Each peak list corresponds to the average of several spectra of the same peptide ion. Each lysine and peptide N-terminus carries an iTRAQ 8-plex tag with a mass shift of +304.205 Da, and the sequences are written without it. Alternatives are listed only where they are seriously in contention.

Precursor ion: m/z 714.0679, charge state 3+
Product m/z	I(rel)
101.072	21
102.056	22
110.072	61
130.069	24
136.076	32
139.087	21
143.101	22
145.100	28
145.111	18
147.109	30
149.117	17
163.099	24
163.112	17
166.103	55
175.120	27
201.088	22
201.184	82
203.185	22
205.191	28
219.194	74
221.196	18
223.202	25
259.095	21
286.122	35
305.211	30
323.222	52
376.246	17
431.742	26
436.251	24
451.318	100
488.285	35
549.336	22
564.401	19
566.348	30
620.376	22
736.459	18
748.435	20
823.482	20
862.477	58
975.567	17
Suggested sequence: MLAQNIAEAASGIDK (prob. 99%)
PTMs: only the fixed ones | Chemical formula: C78[13C]14H158N24[15N]2O29S | Backbone bonds with an ion: 10 of 14 | Protein: Glyoxalase ElbB (elbB, P0ABU5) | Protein positions: 193-207 | Taxon: Escherichia coli | Residues the ladder does not order: A7-A10, G12-I13
Interpreted peaks: 451.318 = y1+, 566.348 = y2+, 736.459 = y4+, 823.482 = y5+, 436.251 = b1+, 549.336 = b2+, 620.376 = b3+, 748.435 = b4+, 862.477 = b5+, 975.567 = b6+, 101.072 = imm Q, 102.056 = imm E, 305.211 = tag ion

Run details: The specimen is from Escherichia coli. Fragmentation | HCD.